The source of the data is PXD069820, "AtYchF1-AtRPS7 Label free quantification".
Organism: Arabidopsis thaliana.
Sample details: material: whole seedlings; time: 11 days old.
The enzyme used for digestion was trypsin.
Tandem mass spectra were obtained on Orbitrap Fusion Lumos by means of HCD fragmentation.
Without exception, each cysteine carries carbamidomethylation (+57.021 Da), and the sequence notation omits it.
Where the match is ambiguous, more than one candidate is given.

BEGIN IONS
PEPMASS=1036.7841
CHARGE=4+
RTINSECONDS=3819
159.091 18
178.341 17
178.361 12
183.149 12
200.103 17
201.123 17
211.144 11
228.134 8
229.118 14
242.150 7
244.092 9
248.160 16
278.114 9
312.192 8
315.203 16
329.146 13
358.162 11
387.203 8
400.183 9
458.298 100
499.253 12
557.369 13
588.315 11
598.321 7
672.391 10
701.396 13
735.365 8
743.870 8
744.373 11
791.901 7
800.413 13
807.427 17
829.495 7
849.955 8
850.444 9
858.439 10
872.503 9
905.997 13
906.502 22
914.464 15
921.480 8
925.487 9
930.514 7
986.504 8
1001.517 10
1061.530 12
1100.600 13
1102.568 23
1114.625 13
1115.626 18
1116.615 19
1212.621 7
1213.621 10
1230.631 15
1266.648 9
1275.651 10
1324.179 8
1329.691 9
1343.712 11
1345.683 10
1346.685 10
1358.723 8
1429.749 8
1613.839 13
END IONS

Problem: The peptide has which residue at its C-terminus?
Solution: Lysine, symbol K.

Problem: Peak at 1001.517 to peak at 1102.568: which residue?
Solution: The residue mass of threonine (T) is 101.048, which matches the gap of 101.051.

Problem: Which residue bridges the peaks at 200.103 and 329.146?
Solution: The gap amounts to 129.043; the matching residue is glutamate (E) at residue mass 129.043.

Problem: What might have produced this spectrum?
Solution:
#1 AQEAVVNGRPFSETLVEVLYNINEQLQTDDVDVPLTK (very strong)

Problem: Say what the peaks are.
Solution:
- 183.149: internal PL-CO
- 200.103: b2
- 201.123: internal VE-CO
- 211.144: internal PL
- 228.134: internal NI
- 229.118: internal VE
- 242.150: internal QL
- 244.092: internal NE
- 248.160: y2
- 278.114: internal YN
- 312.192: internal PLT
- 329.146: b3
- 400.183: b4
- 458.298: y4
- 499.253: b5
- 557.369: y5
- 598.321: b6
- 672.391: y6
- 735.365: b14-NH3^2+
- 743.870: b14^2+
- 744.373: b14^2+ isotope
- 791.901: b15-NH3^2+
- 800.413: b15^2+
- 849.955: b16^2+
- 914.464: b17^2+
- 925.487: b9
- 1001.517: y9
- 1102.568: y10
- 1212.621: y11-H2O
- 1213.621: y11-H2O isotope
- 1230.631: y11
- 1329.691: y23^2+
- 1343.712: y12